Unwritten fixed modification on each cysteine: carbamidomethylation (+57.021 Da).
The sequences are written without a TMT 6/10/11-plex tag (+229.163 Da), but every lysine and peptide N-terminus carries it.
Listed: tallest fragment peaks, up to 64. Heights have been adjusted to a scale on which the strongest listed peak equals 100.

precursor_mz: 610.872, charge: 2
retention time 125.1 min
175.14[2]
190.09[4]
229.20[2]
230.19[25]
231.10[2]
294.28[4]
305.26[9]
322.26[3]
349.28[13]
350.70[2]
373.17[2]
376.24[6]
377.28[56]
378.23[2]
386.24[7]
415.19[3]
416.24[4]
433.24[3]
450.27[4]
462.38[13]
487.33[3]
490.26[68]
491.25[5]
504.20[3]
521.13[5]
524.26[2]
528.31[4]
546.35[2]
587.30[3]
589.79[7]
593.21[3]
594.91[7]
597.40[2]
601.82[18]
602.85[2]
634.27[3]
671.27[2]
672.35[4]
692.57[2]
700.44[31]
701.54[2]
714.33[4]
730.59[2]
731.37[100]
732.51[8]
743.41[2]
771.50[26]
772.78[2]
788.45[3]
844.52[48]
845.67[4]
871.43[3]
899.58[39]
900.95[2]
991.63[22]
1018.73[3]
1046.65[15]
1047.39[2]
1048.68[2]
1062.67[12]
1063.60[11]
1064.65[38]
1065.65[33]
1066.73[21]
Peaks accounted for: y1 +R 175.14 | y2 +F 322.26 | y3 +Q 450.27 | y6 +PLA 731.37 | y7 +L 844.52 | b1 +F 377.28 | b2 +L 490.26 | b3 +P 587.30 | b4 +L 700.44 | b5 +A 771.50 | b6 +Q 899.58 | b7 +F 1046.65 | y2-NH3 305.26 | y3-NH3 433.24 | y4-NH3 504.20 | y6-NH3 714.33 | a1 349.28 | a2 462.38 | a7 1018.73 | precursor-H2O²⁺ 601.82 | b1 iso1 378.23 | b2 iso1 491.25 | b4 iso1 701.54 | y6 iso1 732.51 | y7 iso1 845.67
Sequences that fit:
#1 FLPLAQFR: 99%
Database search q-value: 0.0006 | Protein's organism: Paratrimastix pyriformis | Order not fixed by the main ion series: none

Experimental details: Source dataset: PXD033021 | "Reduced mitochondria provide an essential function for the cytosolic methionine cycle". Source species: Paratrimastix pyriformis. Conditions of this sample: material: cells; tmt channels: differential centrifugation subcellular fractions (LOPIT). Peptides were produced with trypsin as the protease. The instrument in this experiment was Orbitrap Fusion; ions were fragmented by CID. MS2 resolution: low (0.5 m/z tolerance).